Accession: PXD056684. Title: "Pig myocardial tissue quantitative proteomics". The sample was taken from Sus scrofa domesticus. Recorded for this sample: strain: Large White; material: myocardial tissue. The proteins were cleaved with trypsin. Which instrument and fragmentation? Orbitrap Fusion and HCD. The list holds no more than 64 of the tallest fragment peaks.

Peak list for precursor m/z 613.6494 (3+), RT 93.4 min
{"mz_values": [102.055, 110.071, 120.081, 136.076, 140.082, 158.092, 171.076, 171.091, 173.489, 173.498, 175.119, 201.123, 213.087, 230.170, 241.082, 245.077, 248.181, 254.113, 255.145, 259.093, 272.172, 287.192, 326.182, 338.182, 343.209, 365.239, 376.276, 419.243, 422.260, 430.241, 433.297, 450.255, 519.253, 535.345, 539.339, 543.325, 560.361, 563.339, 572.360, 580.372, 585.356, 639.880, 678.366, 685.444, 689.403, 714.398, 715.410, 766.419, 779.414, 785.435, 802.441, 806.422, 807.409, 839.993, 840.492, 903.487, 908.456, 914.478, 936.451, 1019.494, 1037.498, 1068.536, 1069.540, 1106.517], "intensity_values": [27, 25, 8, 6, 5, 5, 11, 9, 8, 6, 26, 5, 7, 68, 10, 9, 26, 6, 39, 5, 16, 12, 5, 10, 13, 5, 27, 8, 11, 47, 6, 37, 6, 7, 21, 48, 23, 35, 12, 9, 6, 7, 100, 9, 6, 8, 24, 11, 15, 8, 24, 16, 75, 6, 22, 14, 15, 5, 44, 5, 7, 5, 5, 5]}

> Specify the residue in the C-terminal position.
Arginine, symbol R.

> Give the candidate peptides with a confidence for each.
#1 [+229.1629]-GYLDEETSTALSAPR (prob. 99%)

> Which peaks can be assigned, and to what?
175.12	y1 +R
272.17	y2 +P
343.21	y3 +A
430.24	y4 +S
543.33	y5 +L
715.41	y7 +TA
802.44	y8 +S
903.49	y9 +T
287.19	b1 +[+229.1629]-G
450.26	b2 +Y
563.34	b3 +L
678.37	b4 +D
807.41	b5 +E
936.45	b6 +E
1037.50	b7 +T
158.09	y1-NH3
255.15	y2-NH3
326.18	y3-NH3
1019.49	b7-H2O
1106.52	b8-H2O
422.26	a2
535.35	a3
779.41	a5
908.46	a6
201.12	LS internal
241.08	EE-H2O internal
245.08	DE internal
259.09	EE internal
102.06	immonium E
136.08	immonium Y
230.17	tag ion

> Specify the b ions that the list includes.
b1, b2, b3, b4, b5, b6 and b7.

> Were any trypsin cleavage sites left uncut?
It has none.

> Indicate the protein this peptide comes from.
Plectin (A0A8D0NHE9), residues 3920 to 3934; the same sequence is also encoded elsewhere (other genes: 27).